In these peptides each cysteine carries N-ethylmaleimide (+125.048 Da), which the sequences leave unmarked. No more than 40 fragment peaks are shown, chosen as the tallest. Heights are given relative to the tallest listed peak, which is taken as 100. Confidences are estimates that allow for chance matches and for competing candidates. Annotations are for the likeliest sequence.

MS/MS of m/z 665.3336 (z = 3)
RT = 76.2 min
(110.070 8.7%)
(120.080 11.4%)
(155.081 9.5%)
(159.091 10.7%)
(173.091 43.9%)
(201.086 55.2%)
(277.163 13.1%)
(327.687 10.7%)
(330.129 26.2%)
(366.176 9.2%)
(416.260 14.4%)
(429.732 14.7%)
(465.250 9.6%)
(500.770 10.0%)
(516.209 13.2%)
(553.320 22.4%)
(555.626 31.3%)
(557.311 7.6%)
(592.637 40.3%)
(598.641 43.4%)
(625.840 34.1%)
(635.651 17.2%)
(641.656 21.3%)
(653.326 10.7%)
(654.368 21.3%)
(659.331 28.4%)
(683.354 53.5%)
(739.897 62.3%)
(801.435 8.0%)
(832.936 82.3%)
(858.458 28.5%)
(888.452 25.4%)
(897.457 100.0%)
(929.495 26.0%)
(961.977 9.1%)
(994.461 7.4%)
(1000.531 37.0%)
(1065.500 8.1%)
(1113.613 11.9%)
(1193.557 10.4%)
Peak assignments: 110.07 = imm. H, 120.08 = imm. F, 159.09 = imm. W, 173.09 = a2, 201.09 = b2, 277.16 = y4²⁺, 327.69 = y5²⁺, 330.13 = b3, 366.18 = int. IDH, 416.26 = y3, 429.73 = y7²⁺, 465.25 = y8²⁺, 500.77 = y9²⁺, 516.21 = b4, 553.32 = y4, 555.63 = y14³⁺, 557.31 = y10²⁺, 598.64 = y15³⁺, 625.84 = y11²⁺, 641.66 = y16³⁺, 654.37 = y5, 659.33 = precursor-H2O³⁺, 683.35 = y12²⁺, 739.90 = y13²⁺, 801.44 = y6, 832.94 = y14²⁺, 858.46 = y7, 888.45 = y15-H2O²⁺, 897.46 = y15²⁺, 929.50 = y8, 961.98 = y16²⁺, 994.46 = b8, 1000.53 = y9, 1065.50 = b9, 1113.61 = y10, 1193.56 = b11
Call: AEEWIDHLAAGFTHLQR
Confidence: very high, 99%
Mods: none
Molecular formula: C90H132N26O26
Monoisotopic mass: 1992.9806 Da
Precursor error: -0.8 ppm
Share of listed intensity explained: 92%
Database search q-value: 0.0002
Observed mass: 1992.979 Da
Residues the ladder does not order: L15-R17

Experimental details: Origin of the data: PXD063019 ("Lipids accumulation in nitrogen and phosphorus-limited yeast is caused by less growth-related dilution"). Species in the dataset: Yarrowia lipolytica and Rhodotorula toruloides. Conditions of this sample: strain: IFO0880; material: cells; method: label-free data-dependent acquisition, Orbitrap Fusion Lumos. The digesting enzyme was trypsin. The data were collected using HCD fragmentation.